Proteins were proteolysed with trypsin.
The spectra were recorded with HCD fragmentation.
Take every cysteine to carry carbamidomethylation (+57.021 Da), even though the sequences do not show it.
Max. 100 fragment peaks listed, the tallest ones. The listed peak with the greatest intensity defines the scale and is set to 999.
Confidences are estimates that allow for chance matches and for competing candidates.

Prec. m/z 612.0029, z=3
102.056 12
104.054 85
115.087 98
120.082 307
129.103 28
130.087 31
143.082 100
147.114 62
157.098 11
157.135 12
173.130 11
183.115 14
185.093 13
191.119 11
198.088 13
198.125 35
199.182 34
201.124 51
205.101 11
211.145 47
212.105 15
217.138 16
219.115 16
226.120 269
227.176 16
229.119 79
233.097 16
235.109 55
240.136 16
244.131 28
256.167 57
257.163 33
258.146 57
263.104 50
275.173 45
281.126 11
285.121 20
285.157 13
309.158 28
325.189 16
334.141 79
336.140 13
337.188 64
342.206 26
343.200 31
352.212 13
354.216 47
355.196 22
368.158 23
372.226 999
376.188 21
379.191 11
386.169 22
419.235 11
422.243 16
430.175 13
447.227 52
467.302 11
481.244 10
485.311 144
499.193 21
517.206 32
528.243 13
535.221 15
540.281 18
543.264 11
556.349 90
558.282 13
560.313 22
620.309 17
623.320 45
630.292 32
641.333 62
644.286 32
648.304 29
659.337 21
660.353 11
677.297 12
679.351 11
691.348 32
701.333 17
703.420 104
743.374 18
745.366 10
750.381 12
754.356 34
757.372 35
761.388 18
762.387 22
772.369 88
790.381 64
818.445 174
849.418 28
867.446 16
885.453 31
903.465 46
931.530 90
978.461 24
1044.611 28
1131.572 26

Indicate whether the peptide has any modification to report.
Modifications to report: none.

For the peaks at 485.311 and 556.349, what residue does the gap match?
gap=71.038; residue=alanine (A); residue mass=71.037

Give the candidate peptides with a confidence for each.
AALSGGTTMIIDFAIPQK (near certain, 99%)

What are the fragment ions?
372.226: y3, 120.082: immonium F, 226.120: internal PQ, 818.445: y7, 485.311: y4, 703.420: y6, 143.082: b2, 115.087: a2, 931.530: y8, 556.349: y5, 772.369: b9-18, 104.054: immonium M, 229.119: internal ID, 334.141: internal DFA, 790.381: b9, 641.333: b8-18, 147.114: y1, 258.146: y2-17, 256.167: b3, 235.109: internal DF-28, 447.227: internal TTMI, 201.124: internal LS, 263.104: internal DF, 354.216: y3-18, 211.145: internal IP, 903.465: b10, 275.173: y2, 198.125: internal PQ-28, 199.182: internal II-28, 257.163: y2-18, 130.087: y1-17, 343.200: b4, 885.453: b10-18, 129.103: y1-18, 1044.611: y9, 342.206: internal IID, 1131.572: b12, 355.196: y3-17, 762.387: a9, 376.188: internal IDF, 659.337: b8, 540.281: b7-18, 233.097: internal TM, 227.176: internal II, 219.115: internal FA, 325.189: b4-18, 183.115: internal LS-18, 352.212: y6^2, 173.130: internal LS-28, 205.101: internal TM-28, 191.119: internal FA-28, 467.302: y4-18

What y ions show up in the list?
y1, y2, y3, y4, y5, y6, y7, y8 and y9.

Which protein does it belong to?
Dihydropyrimidinase (DPYS, Q14117), residues 89 to 106.